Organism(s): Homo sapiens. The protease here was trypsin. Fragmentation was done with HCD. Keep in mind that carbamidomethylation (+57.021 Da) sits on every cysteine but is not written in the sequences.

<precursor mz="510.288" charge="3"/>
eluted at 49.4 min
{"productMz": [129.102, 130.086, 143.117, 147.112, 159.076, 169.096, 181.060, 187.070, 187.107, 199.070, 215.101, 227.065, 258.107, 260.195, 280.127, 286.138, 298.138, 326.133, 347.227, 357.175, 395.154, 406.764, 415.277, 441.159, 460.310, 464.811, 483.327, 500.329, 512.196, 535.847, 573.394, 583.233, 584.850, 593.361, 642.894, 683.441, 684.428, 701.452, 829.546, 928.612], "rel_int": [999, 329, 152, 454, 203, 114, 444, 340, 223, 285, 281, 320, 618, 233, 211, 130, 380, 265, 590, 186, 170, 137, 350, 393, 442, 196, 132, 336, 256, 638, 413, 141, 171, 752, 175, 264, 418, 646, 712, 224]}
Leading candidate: EDVDAAVKQLLSLK
Chance of being right: 99%
Other contenders: none found
Elemental formula: C67H117N17O23; Monoisotopic mass: 1527.8508 Da; Share of listed intensity explained: 87%; Bonds covered: 12 of 13; From protein: Bifunctional glutamate/proline--tRNA ligase (EPRS1, P07814); Location: 775-788; Organism: Homo sapiens; Measured neutral mass: 1527.842 Da
Matched peaks:
147.112,y1
260.195,y2
347.227,y3
460.310,y4
573.394,y5
701.452,y6
829.546,y7
415.277,y7(2+)
928.612,y8
464.811,y8(2+)
500.329,y9(2+)
535.847,y10(2+)
593.361,y11(2+)
642.894,y12(2+)
129.102,y1-H2O
130.086,y1-NH3
683.441,y6-H2O
684.428,y6-NH3
406.764,y7-NH3(2+)
584.850,y11-NH3(2+)
227.065,b2-H2O
326.133,b3-H2O
441.159,b4-H2O
512.196,b5-H2O
583.233,b6-H2O
159.076,internal DA-CO
187.070,internal DA
187.107,internal DV-CO
215.101,internal DV
258.107,internal DAA
286.138,internal VDA
357.175,internal VDAA
483.327,internal KQLL